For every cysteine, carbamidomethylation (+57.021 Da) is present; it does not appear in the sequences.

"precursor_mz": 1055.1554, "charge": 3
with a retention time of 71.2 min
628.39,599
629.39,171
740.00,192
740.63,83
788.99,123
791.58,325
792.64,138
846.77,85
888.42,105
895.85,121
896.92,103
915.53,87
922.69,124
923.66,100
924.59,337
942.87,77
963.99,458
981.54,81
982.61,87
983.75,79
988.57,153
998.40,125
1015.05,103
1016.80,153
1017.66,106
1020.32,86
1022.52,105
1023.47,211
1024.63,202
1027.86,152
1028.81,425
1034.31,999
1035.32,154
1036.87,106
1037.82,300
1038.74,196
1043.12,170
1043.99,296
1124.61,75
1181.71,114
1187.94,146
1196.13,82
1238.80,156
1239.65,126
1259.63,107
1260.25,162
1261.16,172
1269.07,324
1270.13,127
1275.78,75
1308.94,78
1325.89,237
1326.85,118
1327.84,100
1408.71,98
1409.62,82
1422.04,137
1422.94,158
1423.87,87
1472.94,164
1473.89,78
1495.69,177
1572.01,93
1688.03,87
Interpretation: CDIDIRKDLYAN(+0.98)NVM(+15.99)SGGTTMYPGIADR
How sure: 25%
Other candidates: CDIDIRKDLYANN(+0.98)VM(+15.99)SGGTTMYPGIADR (5%); another sequence or form (70%)
The site of the modification is ambiguous.
Matched peaks under the best match:
628.39: y6
791.58: y7
1325.89: y13
740.00: b12²⁺
629.39: y6+i
1472.94: y14
1238.80: y12
1016.80: b8
792.64: y7+i
1239.65: y12+i
922.69: y8
1326.85: y13+i
1181.71: y11
1017.66: b8+i
1572.01: y15
846.77: b14²⁺
1196.13: y22²⁺
1473.89: y14+i
1275.78: b10-NH3
1124.61: y10

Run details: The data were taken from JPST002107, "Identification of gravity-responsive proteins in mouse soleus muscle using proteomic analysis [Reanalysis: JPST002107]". The sample is from Mus musculus. Protease: trypsin. Acquired on LTQ Orbitrap Elite. MS2 resolution: low (0.5 m/z tolerance).